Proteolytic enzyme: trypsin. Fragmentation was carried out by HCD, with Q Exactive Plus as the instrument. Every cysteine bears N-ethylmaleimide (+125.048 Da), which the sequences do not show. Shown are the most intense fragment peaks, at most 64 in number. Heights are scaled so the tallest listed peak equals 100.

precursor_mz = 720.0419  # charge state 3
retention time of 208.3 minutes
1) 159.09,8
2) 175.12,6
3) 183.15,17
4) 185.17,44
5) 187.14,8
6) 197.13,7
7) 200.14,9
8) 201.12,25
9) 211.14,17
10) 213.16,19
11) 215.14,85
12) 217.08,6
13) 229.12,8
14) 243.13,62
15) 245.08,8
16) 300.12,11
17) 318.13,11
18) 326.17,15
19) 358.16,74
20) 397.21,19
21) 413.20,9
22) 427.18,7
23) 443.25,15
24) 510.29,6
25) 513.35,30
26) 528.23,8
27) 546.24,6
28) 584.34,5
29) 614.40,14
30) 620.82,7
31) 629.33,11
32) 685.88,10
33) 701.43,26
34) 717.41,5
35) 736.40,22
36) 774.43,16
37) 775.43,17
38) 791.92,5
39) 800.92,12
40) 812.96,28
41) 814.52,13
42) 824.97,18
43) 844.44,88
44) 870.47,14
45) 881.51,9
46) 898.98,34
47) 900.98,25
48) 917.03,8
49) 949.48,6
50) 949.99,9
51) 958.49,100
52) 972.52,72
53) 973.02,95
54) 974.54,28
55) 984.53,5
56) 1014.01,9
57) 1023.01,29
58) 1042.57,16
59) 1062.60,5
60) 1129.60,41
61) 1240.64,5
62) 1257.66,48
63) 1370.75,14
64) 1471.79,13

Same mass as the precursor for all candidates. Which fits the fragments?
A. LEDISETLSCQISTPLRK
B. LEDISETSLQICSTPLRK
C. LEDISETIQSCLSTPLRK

(C)
Counting the matched b and y ions gives 17 for A, 15 for B and 19 for C.

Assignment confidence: very high, 99%
Assignments:
183.15	internal-PL-CO
200.14	y3-NH3++
201.12	internal-IS
211.14	internal-PL
215.14	a2
217.08	internal-SE
229.12	internal-DI
243.13	b2
245.08	internal-ED
300.12	internal-SET-H2O
318.13	internal-SET
358.16	b3
513.35	y4
614.40	y5
620.82	y10-NH3++
629.33	y10++
685.88	y11++
701.43	y6
736.40	y12++
791.92	y13-H2O++
800.92	y13++
814.52	y7
844.44	y14++
900.98	y15++
949.48	y16-H2O++
949.99	y16-NH3++
958.49	y16++
1014.01	y17-H2O++
1023.01	y17++
1042.57	y8
1129.60	y9
1240.64	y10-NH3
1257.66	y10
1370.75	y11
1471.79	y12